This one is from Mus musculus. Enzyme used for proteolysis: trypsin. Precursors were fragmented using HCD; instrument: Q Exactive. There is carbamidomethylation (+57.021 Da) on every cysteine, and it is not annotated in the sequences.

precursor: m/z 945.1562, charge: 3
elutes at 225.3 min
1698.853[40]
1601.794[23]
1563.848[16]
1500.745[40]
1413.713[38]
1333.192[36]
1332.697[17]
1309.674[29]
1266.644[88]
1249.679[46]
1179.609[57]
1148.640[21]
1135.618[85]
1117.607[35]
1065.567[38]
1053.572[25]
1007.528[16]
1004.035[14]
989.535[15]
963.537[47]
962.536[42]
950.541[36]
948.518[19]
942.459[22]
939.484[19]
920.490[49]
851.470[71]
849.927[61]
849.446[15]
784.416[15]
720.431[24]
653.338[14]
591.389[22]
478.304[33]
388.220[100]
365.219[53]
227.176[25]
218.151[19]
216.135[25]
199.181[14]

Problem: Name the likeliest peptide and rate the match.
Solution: KSPGLKFETFPTSFSNDVMEIIFAK, 99%

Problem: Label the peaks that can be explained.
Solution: 218.15 y(2) | 365.22 y(3) | 478.30 y(4) | 591.39 y(5) | 720.43 y(6) | 851.47 y(7) | 950.54 y(8) | 1065.57 y(9) | 1179.61 y(10) | 1266.64 y(11) | 1413.71 y(12) | 1500.75 y(13) | 1601.79 y(14) | 1698.85 y(15) | 849.93 y(15)++ | 1309.67 y(23)++ | 216.14 b(2) | 1135.62 b(10) | 784.42 b(14)++ | 942.46 b(17)++ | 1117.61 b(10)-H2O | 939.48 precursor-NH3+++ | 199.18 int II-CO | 227.18 int II

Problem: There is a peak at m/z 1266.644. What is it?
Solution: It is y(11) at m/z 1266.644: the last 11 residues (SNDVMEIIFAK), charge 1+.

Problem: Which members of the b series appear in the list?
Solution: b2, b10, b14 and b17.

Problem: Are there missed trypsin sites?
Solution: Yes, 2: after K1 and K6.